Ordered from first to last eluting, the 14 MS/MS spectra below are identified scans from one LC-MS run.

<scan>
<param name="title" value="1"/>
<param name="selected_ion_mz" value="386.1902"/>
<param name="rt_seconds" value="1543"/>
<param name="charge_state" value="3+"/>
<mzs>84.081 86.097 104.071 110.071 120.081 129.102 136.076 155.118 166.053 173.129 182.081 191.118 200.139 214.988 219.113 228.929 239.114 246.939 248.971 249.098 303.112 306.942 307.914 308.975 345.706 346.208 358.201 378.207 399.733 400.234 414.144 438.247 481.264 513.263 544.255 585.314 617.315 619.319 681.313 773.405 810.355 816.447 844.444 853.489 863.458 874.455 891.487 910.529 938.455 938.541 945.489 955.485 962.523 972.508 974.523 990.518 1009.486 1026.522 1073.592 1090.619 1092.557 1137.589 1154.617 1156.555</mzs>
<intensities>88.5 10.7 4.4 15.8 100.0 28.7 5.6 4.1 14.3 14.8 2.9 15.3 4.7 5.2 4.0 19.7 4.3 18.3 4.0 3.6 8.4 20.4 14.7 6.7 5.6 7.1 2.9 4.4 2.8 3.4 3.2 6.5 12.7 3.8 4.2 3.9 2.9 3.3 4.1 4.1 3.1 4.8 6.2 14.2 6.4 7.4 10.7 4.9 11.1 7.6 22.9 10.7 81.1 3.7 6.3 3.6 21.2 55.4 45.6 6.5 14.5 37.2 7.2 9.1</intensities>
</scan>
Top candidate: FAKEHLQHM[Oxidation] - 0.99
Mods: oxidation on M9
Formula: C51H77N15O14S
Organism: Homo sapiens
Matched peaks: immonium K-NH3 84.081; immonium L/I 86.097; immonium H 110.071; immonium F 120.081; y1 166.053; a2 191.118; b2 219.113; y2-CH4SO 239.114; y2 303.112; y3-NH3 414.144; y4 544.255; y5-CH4SO 617.315; y5 681.313; y6 810.355; y7-CH4SO 874.455; y7 938.455; y8-CH4SO 945.489; y8 1009.486; p 1156.555

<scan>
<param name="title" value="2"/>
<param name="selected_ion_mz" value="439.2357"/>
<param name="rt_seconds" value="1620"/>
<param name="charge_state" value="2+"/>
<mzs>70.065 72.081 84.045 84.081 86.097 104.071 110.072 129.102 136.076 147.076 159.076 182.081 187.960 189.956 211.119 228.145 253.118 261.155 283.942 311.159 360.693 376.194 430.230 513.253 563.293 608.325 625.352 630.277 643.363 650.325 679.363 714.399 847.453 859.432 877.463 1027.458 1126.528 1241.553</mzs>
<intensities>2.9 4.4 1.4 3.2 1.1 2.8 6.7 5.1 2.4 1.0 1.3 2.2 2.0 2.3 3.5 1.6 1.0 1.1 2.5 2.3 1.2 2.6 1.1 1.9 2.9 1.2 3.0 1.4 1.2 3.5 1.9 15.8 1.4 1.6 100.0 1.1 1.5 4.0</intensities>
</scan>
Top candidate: ARSPGRAY - 0.90
Mods: none
Formula: C37H60N14O11
Organism: Homo sapiens
Matched peaks: immonium P 70.065; immonium Y 136.076; y1 182.081; b2-NH3 211.119; b2 228.145; y2 253.118; p-H2O^2+ 430.230; y5 563.293; b6-NH3 608.325; b6 625.352; y6 650.325; b7-NH3 679.363; p 877.463

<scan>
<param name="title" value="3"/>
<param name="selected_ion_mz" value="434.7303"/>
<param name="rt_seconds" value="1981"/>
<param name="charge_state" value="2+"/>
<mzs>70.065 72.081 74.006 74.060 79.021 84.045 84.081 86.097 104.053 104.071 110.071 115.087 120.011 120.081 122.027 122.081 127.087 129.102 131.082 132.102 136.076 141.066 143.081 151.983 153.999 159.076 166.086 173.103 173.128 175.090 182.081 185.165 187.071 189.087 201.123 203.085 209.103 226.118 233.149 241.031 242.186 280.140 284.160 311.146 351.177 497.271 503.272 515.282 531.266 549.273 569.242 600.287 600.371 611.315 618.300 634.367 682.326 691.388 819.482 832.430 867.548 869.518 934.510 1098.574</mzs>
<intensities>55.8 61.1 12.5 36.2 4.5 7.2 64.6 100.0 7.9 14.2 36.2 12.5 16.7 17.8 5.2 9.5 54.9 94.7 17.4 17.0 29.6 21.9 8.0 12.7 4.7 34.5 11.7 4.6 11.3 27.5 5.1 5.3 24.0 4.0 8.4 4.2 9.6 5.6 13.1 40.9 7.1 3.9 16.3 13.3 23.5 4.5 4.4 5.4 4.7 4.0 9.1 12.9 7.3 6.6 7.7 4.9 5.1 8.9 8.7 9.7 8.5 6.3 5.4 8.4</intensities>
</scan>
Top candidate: HAAAPTSTL - 0.99
Mods: none
Formula: C37H61N11O13
Organism: Homo sapiens
Matched peaks: immonium P 70.065; immonium T 74.060; immonium L/I 86.097; immonium H 110.071; y1 132.102; b2 209.103; y2 233.149; b3 280.140; b4 351.177; b6-H2O 531.266; b6 549.273; b7-H2O 618.300

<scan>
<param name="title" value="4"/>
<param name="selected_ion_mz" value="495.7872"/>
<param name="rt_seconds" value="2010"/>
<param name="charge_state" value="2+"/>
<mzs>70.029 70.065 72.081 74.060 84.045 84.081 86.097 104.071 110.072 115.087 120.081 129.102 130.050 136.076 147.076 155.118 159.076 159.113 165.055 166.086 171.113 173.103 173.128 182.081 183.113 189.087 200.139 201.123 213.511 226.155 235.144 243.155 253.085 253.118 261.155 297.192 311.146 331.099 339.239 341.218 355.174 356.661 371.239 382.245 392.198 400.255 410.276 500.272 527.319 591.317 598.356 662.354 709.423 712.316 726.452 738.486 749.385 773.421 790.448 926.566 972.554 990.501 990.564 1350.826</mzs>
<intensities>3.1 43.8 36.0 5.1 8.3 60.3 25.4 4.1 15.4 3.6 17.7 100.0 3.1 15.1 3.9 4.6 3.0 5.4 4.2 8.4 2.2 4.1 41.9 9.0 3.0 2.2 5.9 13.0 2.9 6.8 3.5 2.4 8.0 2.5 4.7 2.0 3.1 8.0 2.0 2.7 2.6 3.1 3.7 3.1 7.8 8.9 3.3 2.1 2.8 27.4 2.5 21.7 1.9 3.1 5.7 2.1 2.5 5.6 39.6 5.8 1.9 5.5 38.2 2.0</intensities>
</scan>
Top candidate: SIKAPKISM[Oxidation] - 0.95
Mods: oxidation on M9
Formula: C43H79N11O13S
Organism: Homo sapiens
Matched peaks: immonium P 70.065; immonium K-NH3 84.081; immonium L/I 86.097; a2 173.128; b2-H2O 183.113; y2-CH4SO 189.087; b2 201.123; y2 253.085; internal KAP 297.192; internal PKI 339.239; b4-H2O 382.245; b4 400.255; internal IKAP 410.276; y5-CH4SO 527.319; y5 591.317; y6-CH4SO 598.356; y6 662.354; y7-CH4SO 726.452; b7 738.486; y7-NH3 773.421; y7 790.448; p 990.564

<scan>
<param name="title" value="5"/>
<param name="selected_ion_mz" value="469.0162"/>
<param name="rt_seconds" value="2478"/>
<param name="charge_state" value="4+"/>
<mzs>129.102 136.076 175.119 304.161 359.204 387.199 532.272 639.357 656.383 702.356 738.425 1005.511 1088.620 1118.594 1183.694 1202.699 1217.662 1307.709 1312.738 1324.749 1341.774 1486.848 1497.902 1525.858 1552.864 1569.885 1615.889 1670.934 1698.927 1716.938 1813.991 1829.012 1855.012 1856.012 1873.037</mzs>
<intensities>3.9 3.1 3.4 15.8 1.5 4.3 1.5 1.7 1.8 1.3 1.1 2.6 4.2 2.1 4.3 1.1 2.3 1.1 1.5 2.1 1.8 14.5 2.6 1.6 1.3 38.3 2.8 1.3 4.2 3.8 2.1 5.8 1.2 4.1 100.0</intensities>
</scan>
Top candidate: TRELRVLYGPRLDER - 0.99
Mods: none
Formula: C81H137N27O24
Organism: Homo sapiens
Matched peaks: immonium Y 136.076; y1 175.119; y2 304.161; a3 359.204; b3 387.199; y4 532.272; b5-NH3 639.357; b5 656.383; b6-NH3 738.425; y8 1005.511; b9 1088.620; y9 1118.594; y10 1217.662; b11-NH3 1324.749; b11 1341.774; y12 1486.848; b13-NH3 1552.864; b13 1569.885; y13 1615.889; a14 1670.934; b14 1698.927; p 1873.037

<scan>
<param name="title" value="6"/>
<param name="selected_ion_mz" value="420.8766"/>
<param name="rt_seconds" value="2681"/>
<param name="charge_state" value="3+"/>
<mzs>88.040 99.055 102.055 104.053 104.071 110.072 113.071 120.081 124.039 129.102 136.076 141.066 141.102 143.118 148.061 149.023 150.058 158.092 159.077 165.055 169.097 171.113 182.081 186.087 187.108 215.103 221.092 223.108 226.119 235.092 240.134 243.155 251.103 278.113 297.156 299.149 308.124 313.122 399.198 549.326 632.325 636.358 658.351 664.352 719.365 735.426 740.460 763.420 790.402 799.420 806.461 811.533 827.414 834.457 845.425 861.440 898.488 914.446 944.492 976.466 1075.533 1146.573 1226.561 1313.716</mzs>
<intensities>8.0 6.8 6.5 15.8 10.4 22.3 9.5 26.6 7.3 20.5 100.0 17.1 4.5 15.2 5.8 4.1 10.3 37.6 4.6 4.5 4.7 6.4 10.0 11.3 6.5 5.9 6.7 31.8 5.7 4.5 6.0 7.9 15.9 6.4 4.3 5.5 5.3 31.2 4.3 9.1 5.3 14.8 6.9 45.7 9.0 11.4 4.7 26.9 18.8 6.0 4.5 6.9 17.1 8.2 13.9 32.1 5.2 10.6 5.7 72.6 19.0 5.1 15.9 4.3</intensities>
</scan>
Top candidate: NAVDAARLHYM - 0.99
Mods: none
Formula: C54H85N17O16S
Organism: Homo sapiens
Matched peaks: immonium D 88.040; immonium M 104.053; immonium H 110.072; immonium Y 136.076; internal AV-CO 143.118; y1 150.058; a2 158.092; internal AV 171.113; b2 186.087; internal VD-CO 187.108; internal VD 215.103; y2 313.122; y5 719.365; y6 790.402; y7 861.440; y8 976.466; y9 1075.533; y10 1146.573

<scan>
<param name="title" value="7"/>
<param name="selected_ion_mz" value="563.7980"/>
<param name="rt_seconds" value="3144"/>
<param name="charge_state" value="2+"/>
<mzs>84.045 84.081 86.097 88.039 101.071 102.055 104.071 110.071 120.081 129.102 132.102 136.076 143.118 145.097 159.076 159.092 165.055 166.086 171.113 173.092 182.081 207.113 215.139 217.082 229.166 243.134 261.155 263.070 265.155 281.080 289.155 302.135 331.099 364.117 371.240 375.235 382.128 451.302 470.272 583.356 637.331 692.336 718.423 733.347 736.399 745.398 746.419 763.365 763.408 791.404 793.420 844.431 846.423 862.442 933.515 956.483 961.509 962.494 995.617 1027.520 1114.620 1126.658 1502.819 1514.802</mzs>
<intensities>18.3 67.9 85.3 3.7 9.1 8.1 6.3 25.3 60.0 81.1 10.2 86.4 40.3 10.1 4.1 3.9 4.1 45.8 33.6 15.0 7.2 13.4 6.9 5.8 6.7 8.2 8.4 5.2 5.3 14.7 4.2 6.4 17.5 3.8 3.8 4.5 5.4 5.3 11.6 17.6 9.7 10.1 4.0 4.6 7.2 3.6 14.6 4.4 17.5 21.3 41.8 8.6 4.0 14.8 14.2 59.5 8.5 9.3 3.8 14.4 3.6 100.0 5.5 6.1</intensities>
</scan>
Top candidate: VAYGVRESVF - 0.99
Mods: none
Formula: C52H79N13O15
Organism: Homo sapiens
Matched peaks: immonium E-H2O 84.045; immonium E 102.055; immonium F 120.081; immonium Y 136.076; a2 143.118; y1 166.086; b2 171.113; y2 265.155; y5 637.331; y6 736.399; y7 793.420; b8-H2O 844.431; b8 862.442; a9 933.515; y8 956.483; b9 961.509; y9 1027.520
Probable second peptide in the scan: RAIEIYTDM[Oxidation], charge 2, m/z 564.27; its peaks: y2 281.080; y3 382.128; b4 470.272; b5 583.356; b6 746.419; b8 962.494

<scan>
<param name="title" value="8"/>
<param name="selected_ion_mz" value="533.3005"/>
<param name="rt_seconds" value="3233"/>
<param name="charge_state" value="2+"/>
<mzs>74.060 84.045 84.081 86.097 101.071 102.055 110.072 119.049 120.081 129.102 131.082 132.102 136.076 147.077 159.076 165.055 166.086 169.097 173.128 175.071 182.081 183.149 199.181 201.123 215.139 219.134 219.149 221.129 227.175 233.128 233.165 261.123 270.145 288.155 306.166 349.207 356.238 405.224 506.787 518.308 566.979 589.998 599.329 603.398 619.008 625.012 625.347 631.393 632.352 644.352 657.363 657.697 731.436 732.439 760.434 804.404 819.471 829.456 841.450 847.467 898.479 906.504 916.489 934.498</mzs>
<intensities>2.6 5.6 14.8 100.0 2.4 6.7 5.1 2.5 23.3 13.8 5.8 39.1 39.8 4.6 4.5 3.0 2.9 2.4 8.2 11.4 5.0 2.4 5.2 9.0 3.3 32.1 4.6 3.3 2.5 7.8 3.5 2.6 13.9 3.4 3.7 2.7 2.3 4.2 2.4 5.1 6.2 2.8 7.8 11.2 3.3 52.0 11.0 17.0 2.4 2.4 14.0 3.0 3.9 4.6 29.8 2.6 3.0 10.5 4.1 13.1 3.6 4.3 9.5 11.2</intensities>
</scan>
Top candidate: FTRLIESSL - 0.99
Mods: none
Formula: C48H80N12O15
Matched peaks: immonium T 74.060; immonium E-H2O 84.045; immonium L/I 86.097; immonium E 102.055; immonium F 120.081; y1 132.102; internal SS-CO 147.077; internal SS 175.071; internal LI-CO 199.181; y2-H2O 201.123; y2 219.134; a2 221.129; internal LI 227.175; y3-H2O 288.155; y3 306.166; b3 405.224; b4 518.308; a5 603.398; b5 631.393; a6 732.439; b6 760.434; a7 819.471; b7-H2O 829.456; b7 847.467; a8 906.504; b8-H2O 916.489; b8 934.498

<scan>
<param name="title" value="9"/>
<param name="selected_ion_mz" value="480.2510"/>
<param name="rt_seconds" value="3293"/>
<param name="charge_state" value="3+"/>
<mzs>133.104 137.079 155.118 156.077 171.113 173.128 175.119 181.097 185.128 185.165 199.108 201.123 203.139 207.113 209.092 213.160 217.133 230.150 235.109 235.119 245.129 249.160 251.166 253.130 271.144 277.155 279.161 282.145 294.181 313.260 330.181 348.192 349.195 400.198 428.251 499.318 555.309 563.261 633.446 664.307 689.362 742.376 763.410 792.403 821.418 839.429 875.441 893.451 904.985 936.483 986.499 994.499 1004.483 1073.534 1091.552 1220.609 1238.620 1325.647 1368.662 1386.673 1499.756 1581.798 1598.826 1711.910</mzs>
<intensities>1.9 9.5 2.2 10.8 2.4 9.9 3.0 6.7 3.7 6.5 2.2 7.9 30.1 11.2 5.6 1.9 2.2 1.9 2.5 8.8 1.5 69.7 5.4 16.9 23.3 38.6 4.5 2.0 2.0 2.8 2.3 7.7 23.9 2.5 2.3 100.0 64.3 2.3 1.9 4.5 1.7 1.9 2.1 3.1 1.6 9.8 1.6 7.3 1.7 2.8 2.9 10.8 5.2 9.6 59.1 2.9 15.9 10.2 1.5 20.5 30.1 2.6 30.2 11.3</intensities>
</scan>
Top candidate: LSFPTTKTYFPH - 0.99
Mods: none
Formula: C70H99N15O18
Matched peaks: y1 156.077; a2 173.128; b2 201.123; y2-H2O 235.119; y2 253.130; b3-H2O 330.181; b3 348.192; y3 400.198; internal PTTK 428.251; y4 563.261; y5 664.307; y6 792.403; y7-H2O 875.441; y7 893.451; y8 994.499; y9-H2O 1073.534; y9 1091.552; y10-H2O 1220.609; y10 1238.620; y11 1325.647

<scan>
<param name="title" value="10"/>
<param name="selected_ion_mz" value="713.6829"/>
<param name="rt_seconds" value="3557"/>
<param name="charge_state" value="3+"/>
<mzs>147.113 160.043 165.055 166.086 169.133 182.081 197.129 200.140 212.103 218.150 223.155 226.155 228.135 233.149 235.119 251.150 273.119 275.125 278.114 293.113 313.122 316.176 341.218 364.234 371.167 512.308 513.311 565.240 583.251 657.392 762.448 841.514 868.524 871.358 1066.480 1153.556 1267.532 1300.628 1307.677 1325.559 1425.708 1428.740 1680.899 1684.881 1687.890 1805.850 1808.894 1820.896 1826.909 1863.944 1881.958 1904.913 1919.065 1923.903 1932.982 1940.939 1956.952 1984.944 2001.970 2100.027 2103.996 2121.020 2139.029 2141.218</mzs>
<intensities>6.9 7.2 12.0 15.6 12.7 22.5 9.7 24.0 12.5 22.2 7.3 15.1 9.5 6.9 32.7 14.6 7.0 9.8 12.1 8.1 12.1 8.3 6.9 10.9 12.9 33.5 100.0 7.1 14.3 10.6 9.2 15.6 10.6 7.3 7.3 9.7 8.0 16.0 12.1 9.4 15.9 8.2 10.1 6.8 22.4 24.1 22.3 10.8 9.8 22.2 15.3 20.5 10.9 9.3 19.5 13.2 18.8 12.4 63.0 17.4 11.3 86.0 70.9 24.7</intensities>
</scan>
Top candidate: HPVELLARDFEKNYNMY - 0.90
Mods: none
Formula: C97H143N25O28S
Organism: Homo sapiens
Matched peaks: y1 182.081; b2 235.119; y2 313.122; b3-H2O 316.176; b11 1307.677; y14 1805.850; b15-H2O 1808.894; b15 1826.909; y15 1904.913; b16-NH3 1940.939; y16-NH3 1984.944; y16 2001.970; p 2139.029

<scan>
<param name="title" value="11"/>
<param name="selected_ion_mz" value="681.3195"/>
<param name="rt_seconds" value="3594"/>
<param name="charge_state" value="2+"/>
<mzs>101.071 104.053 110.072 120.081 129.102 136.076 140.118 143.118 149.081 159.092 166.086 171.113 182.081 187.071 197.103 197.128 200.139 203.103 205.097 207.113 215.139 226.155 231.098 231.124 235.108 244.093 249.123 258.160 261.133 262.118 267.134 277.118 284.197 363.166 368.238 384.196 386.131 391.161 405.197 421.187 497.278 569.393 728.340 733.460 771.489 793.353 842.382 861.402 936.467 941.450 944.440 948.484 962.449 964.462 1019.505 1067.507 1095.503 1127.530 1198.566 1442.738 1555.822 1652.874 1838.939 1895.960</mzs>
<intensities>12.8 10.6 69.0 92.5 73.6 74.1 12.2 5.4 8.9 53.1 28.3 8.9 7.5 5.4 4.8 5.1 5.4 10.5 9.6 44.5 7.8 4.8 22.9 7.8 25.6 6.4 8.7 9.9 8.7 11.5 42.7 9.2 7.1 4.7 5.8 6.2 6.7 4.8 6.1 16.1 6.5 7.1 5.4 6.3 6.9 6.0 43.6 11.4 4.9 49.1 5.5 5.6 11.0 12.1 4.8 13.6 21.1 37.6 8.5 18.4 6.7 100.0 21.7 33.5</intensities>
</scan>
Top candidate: YAWVNRSSMTF - 0.99
Mods: none
Formula: C62H88N16O17S
Organism: Homo sapiens
Matched peaks: immonium M 104.053; immonium F 120.081; immonium Y 136.076; immonium W 159.092; y1 166.086; a2 207.113; b2 235.108; y2-H2O 249.123; y2 267.134; b3 421.187; y6 728.340; y7 842.382; a8 936.467; y8 941.450; b8 964.462; a9 1067.507; b9 1095.503; y9 1127.530; y10 1198.566

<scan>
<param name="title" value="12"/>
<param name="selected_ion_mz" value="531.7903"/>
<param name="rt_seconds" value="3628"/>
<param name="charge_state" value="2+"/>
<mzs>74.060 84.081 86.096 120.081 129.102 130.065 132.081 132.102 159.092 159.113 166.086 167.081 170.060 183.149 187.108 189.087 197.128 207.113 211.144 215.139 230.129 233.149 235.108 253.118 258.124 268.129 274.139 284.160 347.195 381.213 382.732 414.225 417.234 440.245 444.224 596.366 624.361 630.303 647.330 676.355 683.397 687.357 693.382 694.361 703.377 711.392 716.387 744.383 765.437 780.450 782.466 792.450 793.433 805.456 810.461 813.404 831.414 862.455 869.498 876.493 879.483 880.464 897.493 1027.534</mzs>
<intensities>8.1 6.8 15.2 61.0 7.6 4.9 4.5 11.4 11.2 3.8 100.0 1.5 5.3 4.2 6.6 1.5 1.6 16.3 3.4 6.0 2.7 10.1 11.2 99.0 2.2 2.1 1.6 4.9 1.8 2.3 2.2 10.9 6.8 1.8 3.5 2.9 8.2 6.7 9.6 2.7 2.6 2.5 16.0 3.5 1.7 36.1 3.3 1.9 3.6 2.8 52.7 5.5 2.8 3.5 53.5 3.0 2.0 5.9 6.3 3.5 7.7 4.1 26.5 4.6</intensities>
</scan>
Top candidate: WARPLSVSF - 0.99
Mods: none
Formula: C51H75N13O12
Organism: Homo sapiens
Matched peaks: immonium L/I 86.096; immonium F 120.081; immonium W 159.092; internal SV-CO 159.113; y1 166.086; internal PL-CO 183.149; internal SV 187.108; internal PL 211.144; a2 230.129; y2-H2O 235.108; y2 253.118; b2 258.124; internal SVS 274.139; b6-H2O^2+ 347.195; b3 414.225; b8-H2O^2+ 440.245; a5 596.366; b5 624.361; a6 683.397; b6-H2O 693.382; b6-NH3 694.361; b6 711.392; a7 782.466; b7-H2O 792.450; b7-NH3 793.433; y7 805.456; b7 810.461; a8 869.498; y8 876.493; b8-H2O 879.483; b8-NH3 880.464; b8 897.493
Probable second peptide in the scan: KAFNWPSTL, charge 2, m/z 532.28; its peaks: y1 132.102; y2 233.149; y4 417.234; b5 647.330; b6 744.383; b7 831.414

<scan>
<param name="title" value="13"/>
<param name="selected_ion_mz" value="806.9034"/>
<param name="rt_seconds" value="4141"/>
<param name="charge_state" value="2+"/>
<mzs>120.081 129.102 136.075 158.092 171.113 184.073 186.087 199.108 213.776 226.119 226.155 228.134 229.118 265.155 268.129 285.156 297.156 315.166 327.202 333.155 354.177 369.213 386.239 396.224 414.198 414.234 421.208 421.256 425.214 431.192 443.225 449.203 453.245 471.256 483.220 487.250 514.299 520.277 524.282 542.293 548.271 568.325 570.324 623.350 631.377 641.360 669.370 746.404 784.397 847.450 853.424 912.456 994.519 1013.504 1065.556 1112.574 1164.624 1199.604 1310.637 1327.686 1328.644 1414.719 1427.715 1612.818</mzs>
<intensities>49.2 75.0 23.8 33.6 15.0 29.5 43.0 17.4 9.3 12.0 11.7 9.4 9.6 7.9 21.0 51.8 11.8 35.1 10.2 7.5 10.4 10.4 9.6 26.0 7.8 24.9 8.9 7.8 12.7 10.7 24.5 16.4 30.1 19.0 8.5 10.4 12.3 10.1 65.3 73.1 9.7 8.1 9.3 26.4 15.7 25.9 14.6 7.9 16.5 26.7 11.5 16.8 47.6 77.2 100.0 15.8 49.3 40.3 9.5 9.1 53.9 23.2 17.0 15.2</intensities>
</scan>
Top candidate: NAVESVTQDTFRVF - 0.99
Mods: none
Formula: C71H109N19O24
Organism: Bos taurus
Matched peaks: immonium F 120.081; a2 158.092; b2 186.087; y2 265.155; b3-NH3 268.129; b3 285.156; b4 414.198; y3 421.256; b5-H2O 483.220; y9-NH3^2+ 548.271; y4 568.325; y5 669.370; y6 784.397; y7 912.456; y8 1013.504; y9 1112.574; y10 1199.604; y11-H2O 1310.637; y11 1328.644; y12 1427.715

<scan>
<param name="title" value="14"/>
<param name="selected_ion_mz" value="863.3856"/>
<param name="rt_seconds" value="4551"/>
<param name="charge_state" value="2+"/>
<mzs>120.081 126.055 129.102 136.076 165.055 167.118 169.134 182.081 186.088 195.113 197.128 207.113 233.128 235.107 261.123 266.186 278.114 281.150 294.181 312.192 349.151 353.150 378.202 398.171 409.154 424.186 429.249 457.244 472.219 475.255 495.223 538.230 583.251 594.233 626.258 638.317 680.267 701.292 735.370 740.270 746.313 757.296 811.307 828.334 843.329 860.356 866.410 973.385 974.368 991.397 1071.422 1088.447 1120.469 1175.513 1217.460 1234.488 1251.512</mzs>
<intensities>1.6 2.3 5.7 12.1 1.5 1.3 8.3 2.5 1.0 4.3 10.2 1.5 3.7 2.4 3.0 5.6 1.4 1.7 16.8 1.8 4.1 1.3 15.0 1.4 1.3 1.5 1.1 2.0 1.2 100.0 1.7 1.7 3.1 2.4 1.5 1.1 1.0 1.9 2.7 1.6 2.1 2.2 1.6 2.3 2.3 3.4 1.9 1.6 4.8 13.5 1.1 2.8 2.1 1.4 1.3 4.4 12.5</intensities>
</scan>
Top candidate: YAYGQYNMPYPPVY - 0.99
Mods: none
Formula: C84H108N16O22S
Organism: Homo sapiens
Matched peaks: immonium Y 136.076; internal PP-CO 167.118; internal PV-CO 169.134; y1 182.081; internal GQ 186.088; internal PP 195.113; internal PV 197.128; a2 207.113; internal PY-CO 233.128; b2 235.107; internal PY 261.123; internal YN 278.114; y2 281.150; internal PPV 294.181; internal YGQ 349.151; y3 378.202; b3 398.171; internal YNM 409.154; y4-H2O 457.244; y4 475.255; b5 583.251; y5 638.317; y6 735.370; b6 746.313; b7-NH3 843.329; b7 860.356; y7 866.410; b8-H2O 973.385; b8-NH3 974.368; b8 991.397; b9-NH3 1071.422; b9 1088.447; b10-NH3 1234.488; b10 1251.512

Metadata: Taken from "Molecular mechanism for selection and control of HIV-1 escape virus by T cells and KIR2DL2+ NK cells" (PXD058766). Organisms in this study: Homo sapiens and Human immunodeficiency virus 1. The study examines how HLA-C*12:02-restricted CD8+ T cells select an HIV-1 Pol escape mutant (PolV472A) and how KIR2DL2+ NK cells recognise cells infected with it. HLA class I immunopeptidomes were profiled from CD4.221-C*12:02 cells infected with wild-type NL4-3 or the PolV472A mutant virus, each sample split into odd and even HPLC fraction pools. Recorded for this sample: strain: CD4.221-C*12:02; material: B lymphoblastoid cells; treatment: HIV-1 NL4-3 PolV472A infection; genotype: virus Pol V472A mutant; time: 3 days post infection; extract: HLA class I peptides (W6/32 immunoprecipitation); fraction: even fraction pool. There was no protease digestion in this experiment. Instrument: Q Exactive HF.